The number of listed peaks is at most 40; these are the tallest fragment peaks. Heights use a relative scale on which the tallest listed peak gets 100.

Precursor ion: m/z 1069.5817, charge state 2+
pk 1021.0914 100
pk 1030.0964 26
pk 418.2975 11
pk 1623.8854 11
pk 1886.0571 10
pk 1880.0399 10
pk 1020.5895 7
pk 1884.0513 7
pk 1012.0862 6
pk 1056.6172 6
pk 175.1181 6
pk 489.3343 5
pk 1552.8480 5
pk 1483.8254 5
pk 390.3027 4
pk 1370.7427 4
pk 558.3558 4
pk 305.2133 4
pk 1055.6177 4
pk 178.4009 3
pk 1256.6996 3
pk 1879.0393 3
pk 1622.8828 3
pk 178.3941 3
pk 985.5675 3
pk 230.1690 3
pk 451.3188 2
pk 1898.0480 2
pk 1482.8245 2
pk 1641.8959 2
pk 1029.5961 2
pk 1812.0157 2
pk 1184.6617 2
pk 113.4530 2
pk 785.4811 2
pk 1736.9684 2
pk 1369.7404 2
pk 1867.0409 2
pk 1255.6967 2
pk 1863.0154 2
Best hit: (tmtpro)-LAS(ph)LNAEALNNLLLER [very high]
PTMs: a TMTpro tag on the N-terminus and phosphorylation on S3
Error: +0.9 ppm
Matched intensity: 21%
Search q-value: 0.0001
Organism: Homo sapiens
Precursor neutral mass: 2137.149 Da
Order not fixed by the main ion series: A8-E15
Fragment ions: y1 (175.1181) | y9 (1055.6177) | y10 (1184.6617) | y11 (1255.6967) | y12 (1369.7404) | y13 (1482.8245) | b1 (418.2975) | b2 (489.3343) | y15-H3PO4 (1622.8828) | b3-H3PO4 (558.3558) | b5-H3PO4 (785.4811) | b7-H3PO4 (985.5675) | a1 (390.3027) | prec-H3PO4(2+) (1020.5895) | whole tag (305.2133)

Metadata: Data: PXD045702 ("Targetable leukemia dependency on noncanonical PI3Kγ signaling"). Organism: Homo sapiens. Experimental condition: extract: phosphopeptide enrichment (Fe-NTA). Proteins were cut into peptides with trypsin. Tandem mass spectra were obtained on Orbitrap Fusion Lumos by means of HCD fragmentation.